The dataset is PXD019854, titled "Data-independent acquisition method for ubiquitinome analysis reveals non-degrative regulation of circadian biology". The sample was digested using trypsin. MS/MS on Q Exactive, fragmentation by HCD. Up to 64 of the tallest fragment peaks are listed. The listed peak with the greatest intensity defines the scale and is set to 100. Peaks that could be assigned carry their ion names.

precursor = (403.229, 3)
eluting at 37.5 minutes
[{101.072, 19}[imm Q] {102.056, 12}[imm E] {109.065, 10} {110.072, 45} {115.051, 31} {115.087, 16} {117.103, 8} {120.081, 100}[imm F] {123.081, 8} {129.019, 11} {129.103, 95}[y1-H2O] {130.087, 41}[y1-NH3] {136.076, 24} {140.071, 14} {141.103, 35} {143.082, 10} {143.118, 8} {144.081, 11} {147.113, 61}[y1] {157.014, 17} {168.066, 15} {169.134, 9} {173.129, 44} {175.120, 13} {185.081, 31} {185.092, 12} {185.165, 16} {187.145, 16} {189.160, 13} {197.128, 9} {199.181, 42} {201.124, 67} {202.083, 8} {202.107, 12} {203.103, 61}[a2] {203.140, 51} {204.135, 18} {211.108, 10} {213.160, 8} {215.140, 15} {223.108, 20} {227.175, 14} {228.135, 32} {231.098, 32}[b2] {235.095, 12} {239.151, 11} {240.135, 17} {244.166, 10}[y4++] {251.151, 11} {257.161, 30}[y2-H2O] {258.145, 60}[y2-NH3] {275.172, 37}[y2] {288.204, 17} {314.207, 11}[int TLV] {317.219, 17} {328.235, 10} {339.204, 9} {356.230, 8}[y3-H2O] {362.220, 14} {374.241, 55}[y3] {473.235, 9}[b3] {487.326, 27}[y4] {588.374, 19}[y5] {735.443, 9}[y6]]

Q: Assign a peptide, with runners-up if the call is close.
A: TEK(+114.04)FTLVQK
Assignment confidence: 0.99